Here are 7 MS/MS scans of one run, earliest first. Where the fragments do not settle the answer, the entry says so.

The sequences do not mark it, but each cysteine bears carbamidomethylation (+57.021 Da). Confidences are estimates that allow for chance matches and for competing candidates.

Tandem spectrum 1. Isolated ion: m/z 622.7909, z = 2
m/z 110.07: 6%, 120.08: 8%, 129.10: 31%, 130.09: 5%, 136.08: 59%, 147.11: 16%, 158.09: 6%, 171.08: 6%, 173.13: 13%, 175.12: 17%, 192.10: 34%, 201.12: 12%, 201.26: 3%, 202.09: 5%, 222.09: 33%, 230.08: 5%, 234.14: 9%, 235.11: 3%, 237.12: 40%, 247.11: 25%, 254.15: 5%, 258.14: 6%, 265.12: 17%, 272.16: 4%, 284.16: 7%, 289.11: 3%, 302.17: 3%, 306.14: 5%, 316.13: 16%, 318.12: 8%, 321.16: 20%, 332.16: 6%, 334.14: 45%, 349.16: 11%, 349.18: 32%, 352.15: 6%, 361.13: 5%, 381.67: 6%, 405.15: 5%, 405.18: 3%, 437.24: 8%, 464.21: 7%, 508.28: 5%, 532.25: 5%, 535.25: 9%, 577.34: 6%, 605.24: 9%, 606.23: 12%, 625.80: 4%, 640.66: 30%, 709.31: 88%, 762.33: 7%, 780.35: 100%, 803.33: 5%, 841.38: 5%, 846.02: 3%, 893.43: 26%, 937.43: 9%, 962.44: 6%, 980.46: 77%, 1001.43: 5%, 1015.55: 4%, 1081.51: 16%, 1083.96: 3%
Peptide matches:
#1 YTSLASSAN[Deamidated]SSR | 0.99
Molecular formula: C50H81N15O22; Protein: Testis development-related protein (TDRP, Q86YL5); Position in protein: 146-157; Order not fixed by the main ion series: none
Identified fragments:
- 136.08: imm Y
- 158.09: y1-NH3
- 173.13: internal SL-CO
- 175.12: y1
- 201.12: internal SL
- 237.12: a2
- 247.11: b2-H2O
- 254.15: internal SLA-H2O
- 265.12: b2
- 272.16: internal SLA
- 284.16: internal TSL-H2O
- 302.17: internal TSL
- 332.16: y3-NH3
- 334.14: b3-H2O
- 349.18: y3
- 352.15: b3
- 361.13: internal SSAN[Deamidated]
- 381.67: y8-H2O^2
- 464.21: y4
- 532.25: y11-H2O^2
- 535.25: y5
- 709.31: y7
- 762.33: y8-H2O
- 780.35: y8
- 893.43: y9
- 962.44: y10-H2O
- 980.46: y10
- 1081.51: y11

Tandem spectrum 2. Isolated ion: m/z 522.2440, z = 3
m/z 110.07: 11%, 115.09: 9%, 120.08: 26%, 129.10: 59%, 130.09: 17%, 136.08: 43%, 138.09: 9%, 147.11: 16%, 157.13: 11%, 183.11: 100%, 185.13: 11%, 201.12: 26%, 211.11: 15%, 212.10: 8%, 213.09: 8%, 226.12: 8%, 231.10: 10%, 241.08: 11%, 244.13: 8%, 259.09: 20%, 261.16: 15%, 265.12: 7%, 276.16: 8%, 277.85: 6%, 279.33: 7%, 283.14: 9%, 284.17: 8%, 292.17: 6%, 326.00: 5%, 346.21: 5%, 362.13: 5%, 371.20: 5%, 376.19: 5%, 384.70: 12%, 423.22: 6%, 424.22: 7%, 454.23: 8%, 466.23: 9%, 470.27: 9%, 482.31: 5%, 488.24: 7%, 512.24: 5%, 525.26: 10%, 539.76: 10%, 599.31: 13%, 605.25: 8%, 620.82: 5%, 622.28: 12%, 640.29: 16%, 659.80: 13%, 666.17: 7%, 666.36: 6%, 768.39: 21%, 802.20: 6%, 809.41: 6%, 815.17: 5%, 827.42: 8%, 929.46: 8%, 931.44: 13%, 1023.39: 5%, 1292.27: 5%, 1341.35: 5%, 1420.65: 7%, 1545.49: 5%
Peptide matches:
#1 EVQ[Deamidated]EFYKDTYNK | 0.98
Molecular formula: C71H101N15O25; Protein: CD9 antigen (CD9, P21926); Position in protein: 120-131; Order not fixed by the main ion series: E1-E4
Identified fragments:
- 120.08: imm F
- 129.10: y1-H2O
- 130.09: y1-NH3
- 136.08: imm Y
- 147.11: y1
- 201.12: a2
- 211.11: b2-H2O
- 244.13: y2-NH3
- 261.16: y2
- 376.19: y6-NH3^2
- 384.70: y6^2
- 424.22: y3
- 466.23: y7^2
- 525.26: y4
- 539.76: y8^2
- 622.28: y5-H2O
- 640.29: y5
- 659.80: y10-H2O^2
- 768.39: y6
- 931.44: y7

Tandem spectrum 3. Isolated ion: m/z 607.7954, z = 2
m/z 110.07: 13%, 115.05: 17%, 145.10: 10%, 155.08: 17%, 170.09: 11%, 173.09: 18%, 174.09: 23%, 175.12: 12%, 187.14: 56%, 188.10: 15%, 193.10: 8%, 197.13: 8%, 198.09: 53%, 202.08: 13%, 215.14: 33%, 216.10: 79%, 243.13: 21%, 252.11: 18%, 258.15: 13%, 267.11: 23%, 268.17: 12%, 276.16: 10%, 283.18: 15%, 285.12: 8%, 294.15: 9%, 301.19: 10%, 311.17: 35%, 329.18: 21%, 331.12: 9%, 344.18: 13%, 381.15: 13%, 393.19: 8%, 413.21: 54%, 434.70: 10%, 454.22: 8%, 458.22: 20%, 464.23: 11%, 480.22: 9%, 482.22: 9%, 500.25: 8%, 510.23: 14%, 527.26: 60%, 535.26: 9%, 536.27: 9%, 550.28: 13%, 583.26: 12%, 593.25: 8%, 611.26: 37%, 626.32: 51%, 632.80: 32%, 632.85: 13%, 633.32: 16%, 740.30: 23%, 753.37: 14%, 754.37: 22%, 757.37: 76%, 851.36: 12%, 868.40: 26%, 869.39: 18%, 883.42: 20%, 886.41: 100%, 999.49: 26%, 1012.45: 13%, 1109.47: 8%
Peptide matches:
#1 [Carbamyl]-ATLEMVNHEK | 0.99
Molecular formula: C50H83N15O18S; Protein: Neurofilament medium polypeptide (NEFM, P07197); Position in protein: 159-168; Order not fixed by the main ion series: E9-K10
Identified fragments:
- 110.07: imm H
- 115.05: b1
- 187.14: internal TL-CO
- 188.10: a2
- 197.13: internal TL-H2O
- 198.09: b2-H2O
- 215.14: internal TL
- 216.10: b2
- 243.13: internal LE
- 252.11: internal NH
- 258.15: y2-H2O
- 267.11: internal HE
- 276.16: y2
- 301.19: a3
- 311.17: b3-H2O
- 329.18: b3
- 344.18: internal TLE
- 381.15: internal NHE
- 413.21: y3
- 434.70: y7-H2O^2
- 458.22: b4
- 480.22: internal VNHE
- 482.22: internal MVNH
- 500.25: y8^2
- 510.23: y4-NH3
- 527.26: y4
- 626.32: y5
- 757.37: y6
- 868.40: y7-H2O
- 869.39: y7-NH3
- 886.41: y7
- 999.49: y8

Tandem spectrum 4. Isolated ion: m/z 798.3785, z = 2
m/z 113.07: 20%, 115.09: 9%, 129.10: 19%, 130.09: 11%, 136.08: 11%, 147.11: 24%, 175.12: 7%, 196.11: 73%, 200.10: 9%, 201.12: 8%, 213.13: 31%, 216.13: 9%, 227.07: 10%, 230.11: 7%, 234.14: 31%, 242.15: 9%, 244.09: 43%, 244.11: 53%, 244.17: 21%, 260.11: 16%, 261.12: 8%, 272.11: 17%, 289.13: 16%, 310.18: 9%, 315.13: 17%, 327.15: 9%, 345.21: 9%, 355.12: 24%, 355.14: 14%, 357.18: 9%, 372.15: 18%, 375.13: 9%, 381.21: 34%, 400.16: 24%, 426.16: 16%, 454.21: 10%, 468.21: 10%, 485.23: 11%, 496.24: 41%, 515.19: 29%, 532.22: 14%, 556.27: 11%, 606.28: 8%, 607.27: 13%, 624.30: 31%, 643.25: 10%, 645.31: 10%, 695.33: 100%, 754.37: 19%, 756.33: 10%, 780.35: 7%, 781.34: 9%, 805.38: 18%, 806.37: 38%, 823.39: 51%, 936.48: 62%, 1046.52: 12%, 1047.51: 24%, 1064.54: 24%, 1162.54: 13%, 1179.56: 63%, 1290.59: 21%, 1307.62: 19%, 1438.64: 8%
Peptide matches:
#1 R[Deamidated]MQDQLQAQDFSK | 0.99
Molecular formula: C66H106N20O24S; Protein: EH domain-containing protein 3 (EHD3, Q9NZN3); Position in protein: 358-370; Order not fixed by the main ion series: R1-M2
Identified fragments:
- 129.10: y1-H2O
- 130.09: y1-NH3
- 147.11: y1
- 200.10: internal QA
- 216.13: y2-H2O
- 234.14: y2
- 242.15: internal QL
- 244.09: internal QD
- 260.11: internal MQ
- 272.11: b2-NH3
- 289.13: b2
- 315.13: internal AQD
- 357.18: internal DQL
- 372.15: internal QDQ
- 375.13: internal MQD
- 381.21: y3
- 400.16: b3-NH3
- 485.23: internal QDQL
- 496.24: y4
- 515.19: b4-NH3
- 532.22: b4
- 606.28: y5-H2O
- 607.27: y5-NH3
- 624.30: y5
- 643.25: b5-NH3
- 645.31: y11-H2O^2
- 695.33: y6
- 756.33: b6-NH3
- 805.38: y7-H2O
- 806.37: y7-NH3
- 823.39: y7
- 936.48: y8
- 1046.52: y9-H2O
- 1047.51: y9-NH3
- 1064.54: y9
- 1162.54: y10-NH3
- 1179.56: y10
- 1290.59: y11-NH3
- 1307.62: y11

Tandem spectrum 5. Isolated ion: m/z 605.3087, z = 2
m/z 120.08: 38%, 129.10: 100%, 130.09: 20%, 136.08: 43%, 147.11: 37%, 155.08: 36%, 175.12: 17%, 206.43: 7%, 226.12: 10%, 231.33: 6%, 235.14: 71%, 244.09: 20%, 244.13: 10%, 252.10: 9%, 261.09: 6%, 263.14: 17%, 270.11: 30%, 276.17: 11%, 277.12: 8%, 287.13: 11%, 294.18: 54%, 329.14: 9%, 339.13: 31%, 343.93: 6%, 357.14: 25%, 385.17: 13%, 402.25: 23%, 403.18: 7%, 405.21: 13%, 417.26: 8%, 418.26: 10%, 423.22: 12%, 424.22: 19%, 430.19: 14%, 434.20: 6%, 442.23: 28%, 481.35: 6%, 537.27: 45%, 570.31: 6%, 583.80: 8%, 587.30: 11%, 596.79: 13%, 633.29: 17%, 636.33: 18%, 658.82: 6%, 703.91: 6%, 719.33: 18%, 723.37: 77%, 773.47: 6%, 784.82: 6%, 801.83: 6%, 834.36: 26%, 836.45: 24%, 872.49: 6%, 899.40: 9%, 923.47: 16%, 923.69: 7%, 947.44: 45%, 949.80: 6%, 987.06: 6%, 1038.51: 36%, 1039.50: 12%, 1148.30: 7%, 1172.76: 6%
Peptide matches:
#1 [Carbamyl]-KDSLSVNEFK | 0.99
Molecular formula: C52H84N14O19; Protein: Protein S100-A13 (S100A13, Q99584); Position in protein: 30-39; Order not fixed by the main ion series: none
Identified fragments:
- 120.08: imm F
- 129.10: y1-H2O
- 130.09: y1-NH3
- 147.11: y1
- 270.11: b2-NH3
- 276.17: y2-H2O
- 287.13: b2
- 294.18: y2
- 357.14: b3-NH3
- 403.18: internal DSLS
- 405.21: y3-H2O
- 423.22: y3
- 430.19: internal SVNE
- 537.27: y4
- 596.79: prec-NH3^2
- 636.33: y5
- 723.37: y6
- 836.45: y7
- 899.40: b8-NH3
- 1038.51: y9
Likely also present: YVLDDSDGLGR, 2+, precursor 605.29. Ions: y1 175.12, b2 263.14, y4 402.25, y7 719.33, y8 834.36, y9 947.44

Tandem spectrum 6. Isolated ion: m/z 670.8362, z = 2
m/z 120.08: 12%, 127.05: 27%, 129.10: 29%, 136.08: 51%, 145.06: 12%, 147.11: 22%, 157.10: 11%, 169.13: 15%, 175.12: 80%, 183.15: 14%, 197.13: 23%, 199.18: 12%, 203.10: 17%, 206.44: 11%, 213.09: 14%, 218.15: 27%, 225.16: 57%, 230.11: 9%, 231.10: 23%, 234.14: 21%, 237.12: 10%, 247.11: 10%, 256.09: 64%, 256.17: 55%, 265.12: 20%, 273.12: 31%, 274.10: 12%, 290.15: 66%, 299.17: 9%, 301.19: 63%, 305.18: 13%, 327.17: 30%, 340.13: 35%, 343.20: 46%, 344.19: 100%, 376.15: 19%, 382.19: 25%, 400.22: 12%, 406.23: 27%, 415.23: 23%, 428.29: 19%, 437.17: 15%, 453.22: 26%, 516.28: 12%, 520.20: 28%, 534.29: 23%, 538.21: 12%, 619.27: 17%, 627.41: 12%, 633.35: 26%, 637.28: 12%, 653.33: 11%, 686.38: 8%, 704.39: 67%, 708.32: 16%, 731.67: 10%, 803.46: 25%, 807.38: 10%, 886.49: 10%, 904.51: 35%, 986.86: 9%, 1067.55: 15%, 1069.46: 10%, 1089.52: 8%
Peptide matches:
#1 [Carbamyl]-TEYTVAVQTASK | 0.99
Molecular formula: C57H93N15O22; Protein: Phytanoyl-CoA hydroxylase-interacting protein-like (PHYHIPL, Q96FC7); Position in protein: 128-139; Order not fixed by the main ion series: none
Identified fragments:
- 129.10: y1-H2O
- 136.08: imm Y
- 145.06: b1
- 147.11: y1
- 230.11: internal QT
- 234.14: y2
- 237.12: internal YT-CO
- 247.11: internal YT-H2O
- 256.09: b2-H2O
- 265.12: internal YT
- 274.10: b2
- 299.17: internal AVQ
- 305.18: y3
- 400.22: internal AVQT
- 406.23: y4
- 437.17: b3
- 516.28: y5-H2O
- 520.20: b4-H2O
- 534.29: y5
- 538.21: b4
- 619.27: b5-H2O
- 633.35: y6
- 637.28: b5
- 686.38: y7-H2O
- 704.39: y7
- 708.32: b6
- 803.46: y8
- 807.38: b7
- 886.49: y9-H2O
- 904.51: y9
- 1089.52: b10-H2O

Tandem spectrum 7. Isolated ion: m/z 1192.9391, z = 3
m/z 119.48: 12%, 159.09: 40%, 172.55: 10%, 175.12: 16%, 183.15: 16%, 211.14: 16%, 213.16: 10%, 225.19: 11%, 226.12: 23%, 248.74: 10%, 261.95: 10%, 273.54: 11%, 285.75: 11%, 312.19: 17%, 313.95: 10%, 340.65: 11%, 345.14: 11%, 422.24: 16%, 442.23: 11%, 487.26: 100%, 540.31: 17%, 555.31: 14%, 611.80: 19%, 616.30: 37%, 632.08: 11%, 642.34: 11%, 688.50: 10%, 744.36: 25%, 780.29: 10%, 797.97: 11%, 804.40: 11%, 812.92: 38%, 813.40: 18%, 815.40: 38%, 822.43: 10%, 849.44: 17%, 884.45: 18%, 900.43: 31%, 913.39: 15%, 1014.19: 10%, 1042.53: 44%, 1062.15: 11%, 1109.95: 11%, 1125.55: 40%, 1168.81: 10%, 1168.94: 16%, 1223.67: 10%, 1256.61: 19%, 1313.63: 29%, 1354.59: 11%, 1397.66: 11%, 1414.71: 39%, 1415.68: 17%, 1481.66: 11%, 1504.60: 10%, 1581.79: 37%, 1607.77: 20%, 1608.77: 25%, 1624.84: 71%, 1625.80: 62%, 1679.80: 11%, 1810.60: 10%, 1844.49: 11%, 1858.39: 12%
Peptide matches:
#1 IVSAGEQQSPQPVSSALSWPITGGR[Deamidated]NLAQEPSQR | 0.75
#2 IVSAGEQQSPQPVSSALSWPITGGRN[Deamidated]LAQEPSQR | 0.15
The site of the modification is ambiguous.
Protein: Lethal(2) giant larvae protein homolog 1 (LLGL1, Q15334); Position in protein: 412-445
Identified fragments, assuming the first:
- 159.09: imm W
- 175.12: y1
- 183.15: internal PI-CO
- 211.14: internal PI
- 213.16: b2
- 226.12: internal PQ
- 312.19: internal PIT
- 345.14: internal SAGE
- 422.24: internal PQPV
- 442.23: internal LAQE
- 487.26: y4
- 555.31: internal PVSSAL
- 616.30: y5
- 744.36: y6
- 804.40: y15-NH3^2
- 812.92: y15^2
- 813.40: b8
- 815.40: y7
- 900.43: b9
- 1042.53: y9
- 1125.55: b11
- 1414.71: y13
- 1624.84: y15

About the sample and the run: Species: Homo sapiens. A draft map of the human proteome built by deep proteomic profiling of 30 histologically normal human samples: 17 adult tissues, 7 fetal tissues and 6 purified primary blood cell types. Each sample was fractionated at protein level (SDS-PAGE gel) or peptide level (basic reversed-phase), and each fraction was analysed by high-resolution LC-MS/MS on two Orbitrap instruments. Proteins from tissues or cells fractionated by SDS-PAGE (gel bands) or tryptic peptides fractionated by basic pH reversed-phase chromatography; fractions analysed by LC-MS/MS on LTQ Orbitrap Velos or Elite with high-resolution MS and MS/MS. Conditions of this sample: clinical group: histologically normal; time: adult; material: spinal cord; extract: basic reversed-phase peptide fractionation; method: basic reversed-phase fractionation, LTQ Orbitrap Elite; fraction: 23. Protease for the digest: trypsin. Ion dissociation was performed by HCD.